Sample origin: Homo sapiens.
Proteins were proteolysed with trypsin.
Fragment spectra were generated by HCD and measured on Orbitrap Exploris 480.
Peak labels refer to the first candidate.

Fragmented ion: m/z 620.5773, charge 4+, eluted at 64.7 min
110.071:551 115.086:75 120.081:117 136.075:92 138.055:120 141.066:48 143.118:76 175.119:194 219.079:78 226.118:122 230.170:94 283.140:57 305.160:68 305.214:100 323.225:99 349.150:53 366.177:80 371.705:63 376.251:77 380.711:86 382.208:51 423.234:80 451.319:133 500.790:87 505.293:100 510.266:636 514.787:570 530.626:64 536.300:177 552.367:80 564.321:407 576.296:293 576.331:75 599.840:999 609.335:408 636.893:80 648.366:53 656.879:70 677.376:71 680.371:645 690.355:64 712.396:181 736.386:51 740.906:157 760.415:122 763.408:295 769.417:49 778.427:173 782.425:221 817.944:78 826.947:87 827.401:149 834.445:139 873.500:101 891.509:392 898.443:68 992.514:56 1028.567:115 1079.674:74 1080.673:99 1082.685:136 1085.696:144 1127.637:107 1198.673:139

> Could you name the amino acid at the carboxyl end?
Arginine (R)

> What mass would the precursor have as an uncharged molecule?
2478.280 Da, which is the difference m/z − 1.00728 multiplied by 4.

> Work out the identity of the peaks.
110.071,imm. H
120.081,imm. F
175.119,y1
219.079,AM(ox) internal
226.118,PQ internal
283.140,PQG internal
305.160,y2-17
305.214,intact tag
376.251,b1
423.234,y3
505.293,b2
510.266,y4
514.787,b7(2+)
564.321,b8(2+)
576.331,b3
599.840,b9(2+)
609.335,y5
648.366,b10(2+)
677.376,b4
680.371,y6
712.396,b11(2+)
740.906,b12(2+)
760.415,b5-18
763.408,y7-64
778.427,b5
782.425,b13-18(2+)
817.944,b14-18(2+)
826.947,b14(2+)
827.401,y7
834.445,y8-64
873.500,b6-18
891.509,b6
898.443,y8
992.514,y10-64
1028.567,b7
1127.637,b8
1198.673,b9

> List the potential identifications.
(tmtpro)-AEATTLHVAPQGTAM(ox)AVSTFR
Conf.: high
Other contenders: none

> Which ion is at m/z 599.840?
The signal at m/z 599.840 corresponds to b9(2+), namely the first 9 residues (AEATTLHVA), charge 2+.